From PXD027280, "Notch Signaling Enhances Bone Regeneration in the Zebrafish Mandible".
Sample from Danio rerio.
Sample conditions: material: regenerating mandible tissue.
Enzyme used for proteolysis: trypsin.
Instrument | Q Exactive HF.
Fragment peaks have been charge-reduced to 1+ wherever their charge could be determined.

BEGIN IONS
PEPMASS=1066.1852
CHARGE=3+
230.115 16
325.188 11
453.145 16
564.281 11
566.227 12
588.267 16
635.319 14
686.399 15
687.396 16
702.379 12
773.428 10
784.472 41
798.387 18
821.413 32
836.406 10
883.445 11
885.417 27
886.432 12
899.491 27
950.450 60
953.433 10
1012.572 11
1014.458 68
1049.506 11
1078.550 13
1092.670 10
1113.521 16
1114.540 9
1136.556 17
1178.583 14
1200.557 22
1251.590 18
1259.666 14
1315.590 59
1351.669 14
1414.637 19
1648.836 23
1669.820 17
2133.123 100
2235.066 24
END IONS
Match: QTFEVDTFKPFTVEIVDSVESYAEM[+15.9949]LR (0.90)
Error: +0.5 ppm
Explained intensity: 43%
Backbone bonds with an ion: 11 of 26
Protein: Phosphoglucomutase-1 (pgm1, Q7SXW7)
Position in protein: 173-199
Species: Danio rerio
Observed mass: 3195.534 Da
Interpreted peaks: 564.281: y4; 635.319: y5; 798.387: y6; 885.417: y7; 1014.458: y8; 1113.521: y9; 1200.557: y10; 1315.590: y11; 1414.637: y12; 230.115: b2; 1669.820: b14; 821.413: y7-64; 1136.556: y10-64; 1251.590: y11-64; 588.267: b5-17; 883.445: b15-17^2